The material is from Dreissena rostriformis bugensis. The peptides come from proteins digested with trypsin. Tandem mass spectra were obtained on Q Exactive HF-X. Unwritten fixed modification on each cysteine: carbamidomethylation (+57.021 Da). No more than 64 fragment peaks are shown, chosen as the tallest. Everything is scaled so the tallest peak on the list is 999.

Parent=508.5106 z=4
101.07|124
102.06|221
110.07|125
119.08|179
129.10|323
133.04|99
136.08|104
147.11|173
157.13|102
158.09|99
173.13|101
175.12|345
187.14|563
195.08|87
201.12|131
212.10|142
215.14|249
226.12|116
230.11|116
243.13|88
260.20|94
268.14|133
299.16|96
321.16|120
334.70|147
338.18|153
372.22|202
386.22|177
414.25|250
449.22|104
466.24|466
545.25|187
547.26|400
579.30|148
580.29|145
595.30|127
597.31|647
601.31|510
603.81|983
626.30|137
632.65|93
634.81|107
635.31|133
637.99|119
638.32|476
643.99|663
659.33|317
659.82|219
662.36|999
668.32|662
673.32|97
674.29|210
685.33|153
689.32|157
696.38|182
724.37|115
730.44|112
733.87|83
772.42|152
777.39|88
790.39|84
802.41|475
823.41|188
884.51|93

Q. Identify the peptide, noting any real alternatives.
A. TQRPNVELCRDPVQYR (very high, 99%)

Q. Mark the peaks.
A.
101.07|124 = immonium Q
102.06|221 = immonium E
110.07|125 = n/a
119.08|179 = n/a
129.10|323 = n/a
133.04|99 = immonium C(cam)
136.08|104 = immonium Y
147.11|173 = n/a
157.13|102 = n/a
158.09|99 = y1-NH3
173.13|101 = n/a
175.12|345 = y1
187.14|563 = n/a
195.08|87 = n/a
201.12|131 = n/a
212.10|142 = b2-H2O
215.14|249 = internal EL-CO
226.12|116 = n/a
230.11|116 = b2
243.13|88 = internal EL
260.20|94 = n/a
268.14|133 = n/a
299.16|96 = b5(2+)
321.16|120 = y2-NH3
334.70|147 = n/a
338.18|153 = y2
372.22|202 = n/a
386.22|177 = b3
414.25|250 = n/a
449.22|104 = y3-NH3
466.24|466 = y3
545.25|187 = internal LCRD
547.26|400 = y8(2+)
579.30|148 = b5-H2O
580.29|145 = b5-NH3
595.30|127 = n/a
597.31|647 = b5
601.31|510 = y14(3+)
603.81|983 = y9(2+)
626.30|137 = n/a
632.65|93 = n/a
634.81|107 = n/a
635.31|133 = n/a
637.99|119 = n/a
638.32|476 = n/a
643.99|663 = y15(3+)
659.33|317 = y10-H2O(2+)
659.82|219 = y10-NH3(2+)
662.36|999 = y5
668.32|662 = y10(2+)
673.32|97 = n/a
674.29|210 = n/a
685.33|153 = b11(2+)
689.32|157 = n/a
696.38|182 = b6
724.37|115 = n/a
730.44|112 = n/a
733.87|83 = b12(2+)
772.42|152 = n/a
777.39|88 = y6
790.39|84 = n/a
802.41|475 = n/a
823.41|188 = y13(2+)
884.51|93 = n/a

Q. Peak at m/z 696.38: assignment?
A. m/z 696.38 represents b6, namely the first 6 residues (TQRPNV), charge 1+.

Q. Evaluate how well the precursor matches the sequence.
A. Calculated m/z 508.5102 implies an error of +0.8 ppm.